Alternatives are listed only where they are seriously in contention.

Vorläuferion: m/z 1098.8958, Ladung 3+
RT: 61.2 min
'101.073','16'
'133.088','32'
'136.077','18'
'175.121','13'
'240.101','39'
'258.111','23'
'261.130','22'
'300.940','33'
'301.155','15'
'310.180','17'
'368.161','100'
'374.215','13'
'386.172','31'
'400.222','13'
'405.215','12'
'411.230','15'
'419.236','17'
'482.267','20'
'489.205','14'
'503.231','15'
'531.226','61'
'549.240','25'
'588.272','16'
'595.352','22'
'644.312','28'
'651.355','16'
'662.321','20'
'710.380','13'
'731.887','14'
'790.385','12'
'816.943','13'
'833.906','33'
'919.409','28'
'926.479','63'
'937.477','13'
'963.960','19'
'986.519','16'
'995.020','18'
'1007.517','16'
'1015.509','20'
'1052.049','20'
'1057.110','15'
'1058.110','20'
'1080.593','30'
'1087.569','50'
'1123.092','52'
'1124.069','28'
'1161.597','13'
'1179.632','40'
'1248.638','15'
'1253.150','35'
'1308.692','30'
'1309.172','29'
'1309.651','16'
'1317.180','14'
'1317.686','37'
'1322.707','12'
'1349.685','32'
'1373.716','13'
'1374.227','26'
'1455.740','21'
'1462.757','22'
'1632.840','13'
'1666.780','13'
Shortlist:
- EQQYLQM(ox)LAANQVEGIITSSHNLDIATYK - near certain
PTMs: oxidation on M7 | Calculated monoisotopic mass: 3293.6238 Da | Error: +12.7 ppm | Bonds covered: 20 of 28 | Stretches of unproven order: E1-Q2, Q12-E14, G15-I16, S20-L23, Y28-K29
Identified fragments: imm. Q = 101.073, imm. Y = 136.077, b2-H2O = 240.101, b2 = 258.111, internal M(ox)L = 261.130, y2 = 310.180, b3-H2O = 368.161, b3 = 386.172, internal QYL = 405.215, y3 = 411.230, y4 = 482.267, b4-H2O = 531.226, b4 = 549.240, y5 = 595.352, b5-H2O = 644.312, b5 = 662.321, y6 = 710.380, y13²⁺ = 731.887, b6 = 790.385, y15²⁺ = 816.943, b7-H2O = 919.409, y18-NH3²⁺ = 986.519, y18²⁺ = 995.020, y19²⁺ = 1052.049, y20²⁺ = 1087.569, y21²⁺ = 1123.092, y10 = 1161.597, y22²⁺ = 1179.632, y11 = 1248.638, y23²⁺ = 1253.150, y24²⁺ = 1317.180, y24²⁺+i = 1317.686, y12 = 1349.685, y25²⁺ = 1373.716, y25²⁺+i = 1374.227, y13 = 1462.757

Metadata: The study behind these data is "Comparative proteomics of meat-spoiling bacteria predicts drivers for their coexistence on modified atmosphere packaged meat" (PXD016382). Digestion protease: trypsin. Which instrument and fragmentation? Q Exactive HF-X and HCD.